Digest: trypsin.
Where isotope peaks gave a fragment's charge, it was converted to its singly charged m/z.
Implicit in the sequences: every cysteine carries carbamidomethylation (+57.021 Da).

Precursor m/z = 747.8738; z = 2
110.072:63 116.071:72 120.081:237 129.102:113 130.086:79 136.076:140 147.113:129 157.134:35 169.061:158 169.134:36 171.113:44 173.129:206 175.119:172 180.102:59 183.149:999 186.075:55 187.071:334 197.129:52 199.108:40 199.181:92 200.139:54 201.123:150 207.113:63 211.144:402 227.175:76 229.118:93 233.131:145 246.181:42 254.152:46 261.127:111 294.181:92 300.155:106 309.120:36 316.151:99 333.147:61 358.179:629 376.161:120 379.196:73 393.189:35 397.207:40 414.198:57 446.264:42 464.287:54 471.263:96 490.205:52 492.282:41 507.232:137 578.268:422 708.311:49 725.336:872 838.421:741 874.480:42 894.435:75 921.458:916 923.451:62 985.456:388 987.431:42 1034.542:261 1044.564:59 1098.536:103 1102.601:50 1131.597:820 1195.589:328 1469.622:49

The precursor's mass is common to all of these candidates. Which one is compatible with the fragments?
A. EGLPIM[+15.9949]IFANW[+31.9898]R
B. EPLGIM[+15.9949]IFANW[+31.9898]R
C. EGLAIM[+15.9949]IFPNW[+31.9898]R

The answer is A.

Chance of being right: 90%
Peak assignments: 120.08 (immonium F) | 169.06 (b2-18) | 175.12 (y1) | 187.07 (b2) | 300.16 (b3) | 358.18 (int PIM[+15.9949]) | 376.16 (y2-17) | 379.20 (b4-18) | 393.19 (y2) | 397.21 (b4) | 471.26 (int LPIM[+15.9949]) | 490.21 (y3-17) | 492.28 (b5-18) | 507.23 (y3) | 578.27 (y4) | 708.31 (y5-17) | 725.34 (y5) | 838.42 (y6) | 921.46 (y7-64) | 985.46 (y7) | 1034.54 (y8-64) | 1098.54 (y8) | 1131.60 (y9-64) | 1195.59 (y9)